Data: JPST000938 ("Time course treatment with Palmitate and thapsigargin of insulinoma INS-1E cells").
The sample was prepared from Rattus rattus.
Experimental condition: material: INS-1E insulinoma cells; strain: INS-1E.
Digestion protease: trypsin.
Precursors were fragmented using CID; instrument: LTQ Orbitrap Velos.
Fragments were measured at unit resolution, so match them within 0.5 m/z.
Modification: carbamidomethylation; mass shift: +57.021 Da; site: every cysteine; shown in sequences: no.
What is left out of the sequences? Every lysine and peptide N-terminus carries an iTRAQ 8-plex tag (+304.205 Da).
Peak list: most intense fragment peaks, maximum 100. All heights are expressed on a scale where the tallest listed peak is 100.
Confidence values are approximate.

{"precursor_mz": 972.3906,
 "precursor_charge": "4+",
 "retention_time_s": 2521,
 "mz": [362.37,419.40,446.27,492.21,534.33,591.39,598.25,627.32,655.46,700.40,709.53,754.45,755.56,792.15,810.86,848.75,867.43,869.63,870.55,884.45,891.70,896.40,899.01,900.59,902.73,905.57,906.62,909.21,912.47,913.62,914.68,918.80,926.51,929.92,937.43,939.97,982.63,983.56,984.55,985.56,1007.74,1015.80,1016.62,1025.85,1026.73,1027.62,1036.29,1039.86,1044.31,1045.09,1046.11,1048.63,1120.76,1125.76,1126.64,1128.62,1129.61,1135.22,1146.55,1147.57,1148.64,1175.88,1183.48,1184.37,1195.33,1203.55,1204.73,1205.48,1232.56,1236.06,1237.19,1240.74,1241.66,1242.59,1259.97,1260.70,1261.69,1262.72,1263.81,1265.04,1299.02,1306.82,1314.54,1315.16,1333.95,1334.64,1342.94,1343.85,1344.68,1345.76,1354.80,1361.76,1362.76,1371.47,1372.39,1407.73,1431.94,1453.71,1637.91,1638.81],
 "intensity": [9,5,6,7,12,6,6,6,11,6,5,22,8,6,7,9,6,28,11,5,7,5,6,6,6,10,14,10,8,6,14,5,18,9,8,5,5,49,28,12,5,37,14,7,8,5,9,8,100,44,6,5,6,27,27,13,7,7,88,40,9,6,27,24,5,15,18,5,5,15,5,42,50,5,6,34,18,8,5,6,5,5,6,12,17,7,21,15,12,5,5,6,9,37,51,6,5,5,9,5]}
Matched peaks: [(362.37, "b1"), (419.40, "b2"), (534.33, "b3"), (591.39, "b4"), (754.45, "b5"), (755.56, "b5 iso1"), (869.63, "b6"), (870.55, "b6 iso1"), (905.57, "y15(2+)"), (912.47, "y7"), (914.68, "y24(3+)"), (926.51, "b7"), (983.56, "b8"), (984.55, "b8 iso1"), (1015.80, "y17(2+)"), (1044.31, "y18(2+)"), (1125.76, "y19(2+)"), (1128.62, "b9-H2O"), (1129.61, "b9-H2O iso1"), (1146.55, "b9"), (1147.57, "b9 iso1"), (1203.55, "b10"), (1240.74, "y21(2+)"), (1260.70, "b11"), (1261.69, "b11 iso1"), (1342.94, "y23(2+)"), (1361.76, "y11"), (1371.47, "y24(2+)"), (1407.73, "b12"), (1637.91, "b14")]
Interpretation: GGDGYDGGYGGFDDYGGYNNYGYGNDGFDDRM(ox)R
Probability: 99%
Competing matches: none
Formula: C160[13C]7H220N45[15N]O61S
Theoretical neutral mass: 3885.5453 Da
Error: -3.1 ppm
Share of listed intensity explained: 51%
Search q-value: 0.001